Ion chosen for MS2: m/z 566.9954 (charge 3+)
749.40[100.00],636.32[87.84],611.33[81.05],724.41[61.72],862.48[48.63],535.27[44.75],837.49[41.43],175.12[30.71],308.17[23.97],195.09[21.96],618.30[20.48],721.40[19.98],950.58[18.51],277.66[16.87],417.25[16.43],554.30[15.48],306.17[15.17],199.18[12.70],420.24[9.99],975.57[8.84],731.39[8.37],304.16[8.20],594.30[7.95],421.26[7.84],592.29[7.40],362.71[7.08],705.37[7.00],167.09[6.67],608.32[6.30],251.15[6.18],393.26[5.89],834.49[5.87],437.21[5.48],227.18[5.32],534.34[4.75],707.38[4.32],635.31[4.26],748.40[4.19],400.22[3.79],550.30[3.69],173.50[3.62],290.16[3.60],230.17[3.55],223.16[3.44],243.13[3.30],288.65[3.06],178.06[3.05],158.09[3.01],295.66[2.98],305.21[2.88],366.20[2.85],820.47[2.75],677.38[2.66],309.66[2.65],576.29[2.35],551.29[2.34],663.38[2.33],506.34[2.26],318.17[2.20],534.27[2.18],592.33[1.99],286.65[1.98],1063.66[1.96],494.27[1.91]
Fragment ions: 175.12 [y1+ +R]; 304.16 [y2+ +E]; 417.25 [y3+ +L]; 554.30 [y4+ +H]; 277.66 [y4++]; 611.33 [y5+ +G]; 306.17 [y5++]; 724.41 [y6+ +I]; 362.71 [y6++]; 837.49 [y7+ +L]; 950.58 [y8+ +L]; 1063.66 [y9+ +L]; 420.24 [b1+ +[TMTpro]-D]; 535.27 [b2+ +D]; 636.32 [b3+ +T]; 749.40 [b4+ +L]; 862.48 [b5+ +L]; 975.57 [b6+ +L]; 158.09 [y1-NH3+]; 400.22 [y3-NH3+]; 594.30 [y5-NH3+]; 707.38 [y6-NH3+]; 820.47 [y7-NH3+]; 618.30 [b3-H2O+]; 731.39 [b4-H2O+]; 608.32 [a3+]; 721.40 [a4+]; 834.49 [a5+]; 167.09 [int(GH-CO)]; 195.09 [int(GH)]; 199.18 [int(LL-CO)]; 223.16 [int(HL-CO)]; 227.18 [int(LL)]; 243.13 [int(LE)]; 251.15 [int(HL)]; 308.17 [int(IGH)]; 421.26 [int(LIGH)]; 437.21 [int(GHLE)]; 305.21 [cleaved tag]
Peptide: [TMTpro]-DDTLLLIGHLER
Certainty: confident
Chemical formula: C69[13C]7H128N18[15N]2O23
Theoretical neutral mass: 1697.9637 Da
Share of listed intensity explained: 90%
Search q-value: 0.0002
Source protein: Nucleoporin 205 (Nup205, A0A8I5ZJ67)
Position in protein: 285-296
Taxon: Rattus norvegicus
Neutral mass: 1697.964 Da

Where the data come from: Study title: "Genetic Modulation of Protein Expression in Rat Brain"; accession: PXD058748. Source organism: Rattus norvegicus. Experimental condition: material: whole brain. Protein digestion was performed with trypsin. The fragmentation method was HCD, and the measurements were made on Orbitrap Fusion.